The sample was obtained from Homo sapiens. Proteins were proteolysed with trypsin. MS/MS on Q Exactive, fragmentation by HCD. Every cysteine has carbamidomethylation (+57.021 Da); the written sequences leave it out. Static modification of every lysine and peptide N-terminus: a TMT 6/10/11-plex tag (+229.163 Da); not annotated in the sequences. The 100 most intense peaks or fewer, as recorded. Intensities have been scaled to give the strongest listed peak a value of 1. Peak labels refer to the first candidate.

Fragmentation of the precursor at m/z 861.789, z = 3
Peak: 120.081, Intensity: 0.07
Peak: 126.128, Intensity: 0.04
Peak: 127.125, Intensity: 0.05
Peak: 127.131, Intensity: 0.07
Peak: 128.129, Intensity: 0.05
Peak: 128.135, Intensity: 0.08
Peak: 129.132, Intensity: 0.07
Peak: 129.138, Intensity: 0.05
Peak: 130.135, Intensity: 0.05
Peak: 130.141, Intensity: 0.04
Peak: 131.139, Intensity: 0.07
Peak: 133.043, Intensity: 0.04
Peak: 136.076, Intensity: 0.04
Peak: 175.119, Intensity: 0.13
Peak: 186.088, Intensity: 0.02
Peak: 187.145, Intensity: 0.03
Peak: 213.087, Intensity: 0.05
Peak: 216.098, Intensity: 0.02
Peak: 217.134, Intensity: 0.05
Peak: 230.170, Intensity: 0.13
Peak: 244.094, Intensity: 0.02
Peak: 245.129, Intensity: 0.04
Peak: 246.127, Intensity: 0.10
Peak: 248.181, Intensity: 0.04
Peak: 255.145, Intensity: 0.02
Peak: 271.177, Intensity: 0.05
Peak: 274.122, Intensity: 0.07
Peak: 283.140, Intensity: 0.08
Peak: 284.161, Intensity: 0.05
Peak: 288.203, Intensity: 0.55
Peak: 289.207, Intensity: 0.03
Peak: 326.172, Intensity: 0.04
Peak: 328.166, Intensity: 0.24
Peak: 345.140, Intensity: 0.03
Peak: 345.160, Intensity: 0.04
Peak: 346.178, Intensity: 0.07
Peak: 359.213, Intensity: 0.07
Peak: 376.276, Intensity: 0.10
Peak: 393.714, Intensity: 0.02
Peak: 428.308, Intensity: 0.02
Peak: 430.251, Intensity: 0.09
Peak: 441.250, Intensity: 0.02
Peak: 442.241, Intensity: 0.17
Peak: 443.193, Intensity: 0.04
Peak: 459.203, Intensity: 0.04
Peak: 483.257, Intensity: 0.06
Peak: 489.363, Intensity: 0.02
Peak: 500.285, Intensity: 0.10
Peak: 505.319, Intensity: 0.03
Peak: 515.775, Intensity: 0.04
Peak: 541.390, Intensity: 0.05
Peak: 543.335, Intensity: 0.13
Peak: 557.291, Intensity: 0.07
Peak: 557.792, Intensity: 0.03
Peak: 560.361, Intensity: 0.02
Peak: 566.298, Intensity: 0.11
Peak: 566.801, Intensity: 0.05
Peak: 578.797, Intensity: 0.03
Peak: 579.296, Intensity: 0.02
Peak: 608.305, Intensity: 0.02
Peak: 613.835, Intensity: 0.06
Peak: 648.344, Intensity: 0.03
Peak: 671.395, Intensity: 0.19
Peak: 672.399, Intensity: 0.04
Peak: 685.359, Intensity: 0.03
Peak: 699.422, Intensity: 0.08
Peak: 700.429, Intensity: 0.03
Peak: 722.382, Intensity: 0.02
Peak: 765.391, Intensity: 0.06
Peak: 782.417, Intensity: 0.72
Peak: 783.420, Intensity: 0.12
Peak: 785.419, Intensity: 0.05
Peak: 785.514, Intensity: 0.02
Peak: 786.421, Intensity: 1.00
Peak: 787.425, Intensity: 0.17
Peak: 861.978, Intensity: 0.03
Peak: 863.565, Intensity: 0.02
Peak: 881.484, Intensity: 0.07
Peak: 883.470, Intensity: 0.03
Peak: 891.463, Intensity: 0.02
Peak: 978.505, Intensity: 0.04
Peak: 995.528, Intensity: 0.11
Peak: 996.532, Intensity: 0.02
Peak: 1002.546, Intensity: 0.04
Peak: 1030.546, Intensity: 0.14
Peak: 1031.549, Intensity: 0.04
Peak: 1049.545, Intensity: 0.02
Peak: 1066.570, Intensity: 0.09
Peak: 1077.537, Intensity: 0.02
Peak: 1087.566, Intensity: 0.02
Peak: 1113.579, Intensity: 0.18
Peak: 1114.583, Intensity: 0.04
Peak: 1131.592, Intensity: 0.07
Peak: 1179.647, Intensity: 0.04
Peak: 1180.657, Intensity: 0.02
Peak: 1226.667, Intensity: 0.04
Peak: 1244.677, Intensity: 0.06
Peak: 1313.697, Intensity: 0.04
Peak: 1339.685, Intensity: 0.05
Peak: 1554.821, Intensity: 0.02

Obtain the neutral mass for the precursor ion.
The value is 2582.345 Da, the product of (m/z − 1.00728) and 3.

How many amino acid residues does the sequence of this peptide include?
Peptide length = 21 residues.

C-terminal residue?
R, arginine.

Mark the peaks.
- 786.421: b5
- 782.417: y7
- 288.203: y2
- 328.166: int. PFT-H2O
- 671.395: b4
- 1113.579: b8-H2O
- 787.425: b5 13C
- 1030.546: b7
- 175.119: y1
- 230.170: intact tag
- 543.335: b3
- 783.420: y7 13C
- 995.528: y9
- 500.285: y4
- 246.127: int. LC-CO
- 430.251: b2
- 1066.570: y10
- 128.135: reporter ion
- 283.140: int. PGQ
- 359.213: b1
- 274.122: int. LC
- 881.484: y8
- 131.139: reporter ion
- 346.178: int. PFT
- 129.132: reporter ion
- 120.081: imm. F
- 1131.592: b8
- 127.131: reporter ion
- 483.257: y4-NH3
- 1244.677: b9
- 765.391: y7-NH3
- 128.129: reporter ion
- 217.134: int. PF-CO
- 129.138: reporter ion
- 130.135: reporter ion
- 1339.685: y12
- 127.125: reporter ion
- 271.177: y2-NH3
- 213.087: int. DP
- 126.128: reporter ion
- 1002.546: a7
- 245.129: int. PF
- 133.043: imm. C(cam)
- 1179.647: y11
- 1114.583: b8-H2O 13C
- 1031.549: b7 13C
- 978.505: y9-NH3
- 130.141: reporter ion
- 1226.667: b9-H2O
- 345.160: int. CLA
- 326.172: int. PDL
- 672.399: b4 13C
- 459.203: int. CLAN
- 685.359: y6
- 883.470: b6
- 289.207: y2 13C
- 996.532: y9 13C
- 1180.657: y11 13C
- 186.088: int. AN
- 441.250: y8²⁺
- 1049.545: y10-NH3
- 244.094: int. QD
- 216.098: int. QD-CO
- 608.305: int. PGQPDL

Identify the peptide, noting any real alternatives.
EALQDPFTLCLANVPGQPDLR, 0.99